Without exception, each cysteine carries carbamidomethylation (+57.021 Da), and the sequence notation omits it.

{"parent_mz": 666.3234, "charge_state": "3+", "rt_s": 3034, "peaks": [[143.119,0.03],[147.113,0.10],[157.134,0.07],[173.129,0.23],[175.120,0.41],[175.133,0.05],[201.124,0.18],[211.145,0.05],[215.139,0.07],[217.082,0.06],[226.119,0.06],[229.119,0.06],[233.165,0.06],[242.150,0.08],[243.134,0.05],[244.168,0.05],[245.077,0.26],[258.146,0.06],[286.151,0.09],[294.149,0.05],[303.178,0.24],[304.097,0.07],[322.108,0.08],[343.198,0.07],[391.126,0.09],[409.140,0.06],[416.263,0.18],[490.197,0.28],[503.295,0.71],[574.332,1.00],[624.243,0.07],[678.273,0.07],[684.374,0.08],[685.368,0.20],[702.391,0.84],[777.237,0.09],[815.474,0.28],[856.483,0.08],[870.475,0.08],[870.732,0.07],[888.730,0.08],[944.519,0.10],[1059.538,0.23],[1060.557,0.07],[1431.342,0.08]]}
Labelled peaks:
| m/z | ion |
|---|---|
| 175.120 | y1 +R |
| 303.178 | y2 +Q |
| 416.263 | y3 +I |
| 503.295 | y4 +S |
| 574.332 | y5 +A |
| 702.391 | y6 +Q |
| 815.474 | y7 +L |
| 944.519 | y8 +E |
| 1059.538 | y9 +D |
| 322.108 | b3 +SSM(ox) |
| 409.140 | b4 +S |
| 286.151 | y2-NH3 |
| 684.374 | y6-H2O |
| 685.368 | y6-NH3 |
| 304.097 | b3-H2O |
| 391.126 | b4-H2O |
| 490.197 | b5-H2O |
| 678.273 | b7-H2O |
| 173.129 | int. VT-CO |
| 201.124 | int. VT |
| 215.139 | int. LE-CO |
| 217.082 | int. ED-CO |
| 242.150 | int. LQ |
| 243.134 | int. LE |
| 245.077 | int. ED |
Rank 1: SSM(ox)SVTSLEDELQASIQR (high, 99%)
Molecular formula: C80H137N23O34S; Mass error: +3.2 ppm; Cleavages seen: 11 of 17; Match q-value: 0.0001; Protein match: Sideroflexin-1 (Sfxn1, Q99JR1); Neutral mass: 1995.948 Da; Order not shown by the fragments: S1-M3, V5-E9

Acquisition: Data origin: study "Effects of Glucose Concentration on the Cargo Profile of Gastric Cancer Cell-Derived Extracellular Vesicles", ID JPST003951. The biological material was derived from Mus musculus. Sample details: strain: GAN-KP gastric cancer cells; material: extracellular vesicles from conditioned medium. The peptides come from proteins digested with trypsin. The instrument was Q Exactive.